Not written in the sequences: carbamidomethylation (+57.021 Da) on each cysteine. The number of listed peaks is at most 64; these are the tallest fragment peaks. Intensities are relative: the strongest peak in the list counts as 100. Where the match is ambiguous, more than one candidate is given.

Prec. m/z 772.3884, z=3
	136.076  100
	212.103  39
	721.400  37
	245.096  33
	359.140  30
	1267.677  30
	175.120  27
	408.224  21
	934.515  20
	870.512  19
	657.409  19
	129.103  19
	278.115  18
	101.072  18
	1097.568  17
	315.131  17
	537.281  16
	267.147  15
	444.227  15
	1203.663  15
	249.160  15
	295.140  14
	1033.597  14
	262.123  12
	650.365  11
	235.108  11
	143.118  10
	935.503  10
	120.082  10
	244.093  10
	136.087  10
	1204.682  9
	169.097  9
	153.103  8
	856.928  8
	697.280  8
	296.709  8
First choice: GGPM[+15.9949]LYADQVGLYNVALSM[+15.9949]KR (probable)
Error: -0.7 ppm; Matched intensity: 72%; Observed mass: 2314.143 Da; Residues whose order the peaks leave open: G1-P3, L5-V10, G11-L12, N14-V15, S18-K20
Interpreted peaks: 101.072 [immonium Q], 136.076 [immonium Y], 175.120 [y(1)], 212.103 [b(3)], 235.108 [int. YA], 244.093 [int. DQ], 245.096 [int. PM[+15.9949]], 278.115 [int. YN], 295.140 [b(4)-CH4SO], 315.131 [int. ADQ], 359.140 [b(4)], 408.224 [b(5)-CH4SO], 537.281 [y(4)], 650.365 [y(5)], 657.409 [y(6)-CH4SO], 721.400 [y(6)], 870.512 [y(8)-CH4SO], 934.515 [y(8)], 1097.568 [y(9)], 1267.677 [y(11)]

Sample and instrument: Sample species: Cupriavidus necator H16. Recorded for this sample: strain: Re2058/pCB113 (derived from H16); material: promoter pull-down eluate from crude protein extract; medium: mineral salts medium with canola oil and urea; treatment: promoter DNA pull-down. Proteins were cut into peptides with trypsin. Spectra from Q Exactive HF. Peaks come from MaxQuant's processed lists, in which most multiply charged fragments are given as 1+.